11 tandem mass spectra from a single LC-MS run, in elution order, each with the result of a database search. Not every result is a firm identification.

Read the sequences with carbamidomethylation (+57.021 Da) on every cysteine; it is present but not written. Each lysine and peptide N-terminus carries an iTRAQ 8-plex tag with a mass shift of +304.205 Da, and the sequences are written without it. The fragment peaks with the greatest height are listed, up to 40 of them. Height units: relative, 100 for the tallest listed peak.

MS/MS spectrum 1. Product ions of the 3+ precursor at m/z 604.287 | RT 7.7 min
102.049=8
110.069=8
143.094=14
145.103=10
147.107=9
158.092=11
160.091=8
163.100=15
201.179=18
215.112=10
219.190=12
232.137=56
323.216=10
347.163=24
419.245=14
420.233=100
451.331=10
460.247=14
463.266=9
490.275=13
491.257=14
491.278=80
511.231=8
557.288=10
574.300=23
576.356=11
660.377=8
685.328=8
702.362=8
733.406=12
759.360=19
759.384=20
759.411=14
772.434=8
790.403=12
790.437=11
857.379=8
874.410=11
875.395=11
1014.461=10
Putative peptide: DAIEGM(+15.99)N(+0.98)GQNLDGR
Confidence: near certain, 98%
Calculated mass: 1809.8470 Da
Matched intensity: 64%
Precursor neutral mass: 1809.839 Da
Interpreted peaks: 158.092 (y1-NH3); 215.112 (y2-NH3); 232.137 (y2); 347.163 (y3); 420.233 (b1); 460.247 (y4); 491.278 (b2); 511.231 (y9++); 574.300 (y5); 576.356 (a3); 685.328 (y6-NH3); 702.362 (y6); 733.406 (b4); 759.384 (y7); 772.434 (b5-H2O); 790.437 (b5); 857.379 (y8-NH3); 874.410 (y8); 1014.461 (y10-CH4SO)

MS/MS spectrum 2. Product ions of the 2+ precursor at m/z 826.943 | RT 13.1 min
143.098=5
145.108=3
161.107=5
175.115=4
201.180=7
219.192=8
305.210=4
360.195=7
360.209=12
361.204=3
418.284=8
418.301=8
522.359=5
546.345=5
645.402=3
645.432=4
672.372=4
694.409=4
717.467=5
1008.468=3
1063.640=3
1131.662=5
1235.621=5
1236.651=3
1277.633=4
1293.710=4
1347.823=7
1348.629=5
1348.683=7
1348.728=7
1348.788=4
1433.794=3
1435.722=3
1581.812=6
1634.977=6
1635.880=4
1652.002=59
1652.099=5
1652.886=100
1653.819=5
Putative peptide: LQVTATYPDGQR
Confidence: long shot, 35%
Precursor neutral mass: 1651.871 Da
Interpreted peaks: 175.115 (y1); 360.195 (y3); 418.301 (b1); 546.345 (b2); 645.432 (b3); 1008.468 (y9); 1235.621 (y11); 1293.710 (b9); 1652.886 (prec)

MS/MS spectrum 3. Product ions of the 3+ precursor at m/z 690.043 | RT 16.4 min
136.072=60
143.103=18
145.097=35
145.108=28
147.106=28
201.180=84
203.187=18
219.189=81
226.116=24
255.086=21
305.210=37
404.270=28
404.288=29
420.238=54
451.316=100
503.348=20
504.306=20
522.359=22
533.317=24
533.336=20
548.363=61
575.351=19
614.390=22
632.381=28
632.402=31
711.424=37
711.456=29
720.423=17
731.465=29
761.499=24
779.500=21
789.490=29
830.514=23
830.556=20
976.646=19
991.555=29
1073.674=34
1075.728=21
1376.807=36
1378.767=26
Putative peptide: QAATISDTYTPYK picked at isotope +1
Confidence: near certain, 99%
Calculated mass: 2066.1145 Da
Matched intensity: 20%
Precursor neutral mass: 2067.107 Da (M+1 peak)
Interpreted peaks: 451.316 (y1); 504.306 (b2); 575.351 (b3); 614.390 (y2); 711.424 (y3); 789.490 (b5); 991.555 (b7)

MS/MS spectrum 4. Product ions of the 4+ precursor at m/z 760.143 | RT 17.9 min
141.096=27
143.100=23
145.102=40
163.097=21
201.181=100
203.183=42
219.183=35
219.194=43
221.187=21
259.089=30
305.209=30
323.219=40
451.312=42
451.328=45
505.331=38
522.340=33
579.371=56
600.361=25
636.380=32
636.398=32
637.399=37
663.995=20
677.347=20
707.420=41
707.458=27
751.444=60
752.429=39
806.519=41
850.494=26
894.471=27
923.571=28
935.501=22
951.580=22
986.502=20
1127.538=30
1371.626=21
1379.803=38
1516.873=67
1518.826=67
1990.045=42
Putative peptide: LSLPVGTDRDHEYSNPTVN(+0.98)GGAK picked at isotope +1
Confidence: likely, 75%
Precursor neutral mass: 3036.543 Da (M+1 peak)
Interpreted peaks: 451.312 (y1); 505.331 (b2); 579.371 (y3); 636.398 (y4); 637.399 (y4 13C); 850.494 (y6); 894.471 (b13++); 986.502 (b15-NH3++)

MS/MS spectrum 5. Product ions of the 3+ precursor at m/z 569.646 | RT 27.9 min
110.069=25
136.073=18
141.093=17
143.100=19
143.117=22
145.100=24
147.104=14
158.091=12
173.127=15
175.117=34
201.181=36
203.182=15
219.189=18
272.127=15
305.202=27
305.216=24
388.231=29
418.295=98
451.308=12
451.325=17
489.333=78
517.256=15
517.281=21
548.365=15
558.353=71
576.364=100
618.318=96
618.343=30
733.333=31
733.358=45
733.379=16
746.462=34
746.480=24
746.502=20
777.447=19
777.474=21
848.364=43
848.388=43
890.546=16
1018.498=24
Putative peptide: LASIGLDN(+0.98)TEVNR
Confidence: near certain, 99%
Calculated mass: 1705.9153 Da
Matched intensity: 55%
Precursor neutral mass: 1705.916 Da
Interpreted peaks: 158.091 (y1-NH3); 175.117 (y1); 388.231 (y3); 418.295 (b1); 489.333 (b2); 517.281 (y4); 548.365 (a3); 558.353 (b3-H2O); 576.364 (b3); 618.318 (y5); 733.358 (y6); 746.480 (b5); 848.364 (y7); 1018.498 (y9)

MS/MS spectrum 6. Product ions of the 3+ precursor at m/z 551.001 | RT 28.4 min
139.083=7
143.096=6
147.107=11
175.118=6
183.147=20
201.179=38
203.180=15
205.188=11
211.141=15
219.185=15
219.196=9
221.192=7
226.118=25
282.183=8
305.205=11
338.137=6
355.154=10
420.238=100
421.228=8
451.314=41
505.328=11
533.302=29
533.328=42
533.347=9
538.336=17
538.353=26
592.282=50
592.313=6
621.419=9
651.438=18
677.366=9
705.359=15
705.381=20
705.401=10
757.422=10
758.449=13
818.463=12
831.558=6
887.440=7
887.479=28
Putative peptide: DLPQELLSK
Confidence: near certain, 99%
Calculated mass: 1649.9813 Da
Matched intensity: 39%
Precursor neutral mass: 1649.981 Da
Interpreted peaks: 420.238 (b1); 451.314 (y1); 505.328 (a2); 533.328 (b2); 538.353 (y2); 651.438 (y3); 758.449 (b4); 887.479 (b5)

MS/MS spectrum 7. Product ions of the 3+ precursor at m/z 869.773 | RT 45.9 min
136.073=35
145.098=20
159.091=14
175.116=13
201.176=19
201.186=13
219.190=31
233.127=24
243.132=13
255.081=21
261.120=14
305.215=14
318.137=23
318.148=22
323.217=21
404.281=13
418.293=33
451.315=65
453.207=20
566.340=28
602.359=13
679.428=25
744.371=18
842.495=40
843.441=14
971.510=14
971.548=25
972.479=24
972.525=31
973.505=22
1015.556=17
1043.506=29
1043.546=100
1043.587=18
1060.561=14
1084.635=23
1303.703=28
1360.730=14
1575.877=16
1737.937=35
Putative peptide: IN(-17.03)NDVEAPYGYIEYLDK
Confidence: long shot, 35%
Not ruled out: INN(-17.03)DVEAPYGYIEYLDK, long shot, 35%
Precursor neutral mass: 2606.297 Da
Interpreted peaks (best match): 136.073 (Y immonium); 233.127 (int. PY-CO); 243.132 (int. IE); 261.120 (int. PY); 418.293 (b1); 451.315 (y1); 566.340 (y2); 679.428 (y3); 744.371 (b4); 842.495 (y4); 843.441 (b5); 971.548 (y5); 972.479 (b6); 1043.546 (b7); 1084.635 (y6)

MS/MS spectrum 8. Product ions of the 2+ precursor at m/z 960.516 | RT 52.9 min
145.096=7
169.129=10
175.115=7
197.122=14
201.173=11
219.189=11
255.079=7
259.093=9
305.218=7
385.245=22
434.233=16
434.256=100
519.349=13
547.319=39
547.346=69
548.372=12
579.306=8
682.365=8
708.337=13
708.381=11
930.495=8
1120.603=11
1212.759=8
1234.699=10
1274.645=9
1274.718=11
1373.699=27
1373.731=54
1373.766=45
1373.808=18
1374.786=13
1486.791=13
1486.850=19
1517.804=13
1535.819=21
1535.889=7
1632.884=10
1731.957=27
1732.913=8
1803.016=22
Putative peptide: ELPGVLALDEATPVAV with a sodium ion in place of a proton (+21.982 Da) (unlocalised)
Confidence: very likely, 90%
Precursor neutral mass: 1919.017 Da
Interpreted peaks: 385.245 (y4); 434.256 (b1); 519.349 (a2); 547.346 (b2); 1120.603 (y11); 1234.699 (b9); 1373.731 (y14); 1486.791 (y15); 1517.804 (b12-H2O); 1535.819 (b12); 1632.884 (b13); 1731.957 (b14); 1803.016 (b15)

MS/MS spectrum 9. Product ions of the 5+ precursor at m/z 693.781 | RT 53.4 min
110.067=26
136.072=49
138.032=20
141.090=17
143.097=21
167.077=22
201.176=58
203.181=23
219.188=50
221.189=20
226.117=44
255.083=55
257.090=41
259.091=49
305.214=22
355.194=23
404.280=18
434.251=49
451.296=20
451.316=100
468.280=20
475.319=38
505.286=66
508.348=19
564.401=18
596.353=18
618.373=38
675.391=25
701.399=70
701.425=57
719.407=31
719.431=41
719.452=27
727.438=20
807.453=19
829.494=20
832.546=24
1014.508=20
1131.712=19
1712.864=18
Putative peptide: EALTLPSIGINPQLITFTHVTMESDK picked at isotope +1
Confidence: likely, 65%
Not ruled out: EALTLPSIGIN(+0.98)PQLITFTHVTMESDK, long shot, 20%
Precursor neutral mass: 3463.869 Da (M+1 peak)
Interpreted peaks (best match): 355.194 (int. PSIG); 434.251 (b1); 451.316 (y1); 468.280 (int. PSIGI); 505.286 (b2); 618.373 (b3); 701.425 (b4-H2O); 719.431 (b4); 1014.508 (y6); 1712.864 (y12)

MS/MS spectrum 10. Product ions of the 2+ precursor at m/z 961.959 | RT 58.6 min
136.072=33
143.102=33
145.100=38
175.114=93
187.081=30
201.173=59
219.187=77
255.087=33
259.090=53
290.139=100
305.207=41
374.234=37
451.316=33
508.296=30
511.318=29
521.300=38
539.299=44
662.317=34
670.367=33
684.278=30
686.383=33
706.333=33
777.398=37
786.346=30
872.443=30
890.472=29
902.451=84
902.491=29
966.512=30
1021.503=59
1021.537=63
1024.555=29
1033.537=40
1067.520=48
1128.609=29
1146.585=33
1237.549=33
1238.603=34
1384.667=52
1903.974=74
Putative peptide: SFFTDMLATLSN(+0.98)DR
Confidence: long shot, 35%
Precursor neutral mass: 1921.903 Da
Interpreted peaks: 511.318 (a2); 521.300 (b2-H2O); 686.383 (b3); 706.333 (y6); 872.443 (y8-H2O); 890.472 (y8); 902.451 (b5); 1021.503 (y9); 1146.585 (b7); 1237.549 (y11); 1384.667 (y12)

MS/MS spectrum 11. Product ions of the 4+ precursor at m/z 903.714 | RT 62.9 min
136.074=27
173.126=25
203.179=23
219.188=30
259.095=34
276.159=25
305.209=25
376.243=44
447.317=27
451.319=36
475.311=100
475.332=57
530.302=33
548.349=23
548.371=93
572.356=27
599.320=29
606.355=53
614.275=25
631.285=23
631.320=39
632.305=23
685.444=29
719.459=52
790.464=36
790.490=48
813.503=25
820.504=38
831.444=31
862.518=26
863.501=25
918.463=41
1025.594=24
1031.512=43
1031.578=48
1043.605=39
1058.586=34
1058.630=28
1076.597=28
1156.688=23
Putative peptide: AVMLAAQSIQLGLN(+0.98)DVVVAGGMESMSNAPK picked at isotope +1
Confidence: long shot, 30%
Not ruled out: AVMLAAQSIQLGLN(+0.98)DVVVAGGMESMSN(+0.98)APK, long shot, 10%; AVMLAAQSIQ(+0.98)LGLN(+0.98)DVVVAGGMESMSNAPK, long shot, 5%; AVMLAAQSIQ(+0.98)LGLNDVVVAGGMESMSNAPK picked at isotope +1, long shot, 5%
Precursor neutral mass: 3610.827 Da (M+1 peak)
Interpreted peaks (best match): 305.209 (intact tag); 376.243 (b1); 447.317 (a2); 451.319 (y1); 475.311 (b2); 548.371 (y2); 606.355 (b3); 790.490 (b5); 1058.586 (b8-H2O); 1076.597 (b8)

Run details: Sample species: Arachis hypogaea. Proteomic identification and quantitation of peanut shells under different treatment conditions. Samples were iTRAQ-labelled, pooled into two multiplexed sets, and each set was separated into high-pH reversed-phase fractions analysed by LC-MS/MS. The sample: run type: fraction series; material: shell; extract: high-pH reversed-phase peptide fraction; itraq channels: mixed treatment conditions. Proteins were subjected to digestion with trypsin. These spectra were measured on TripleTOF 5600.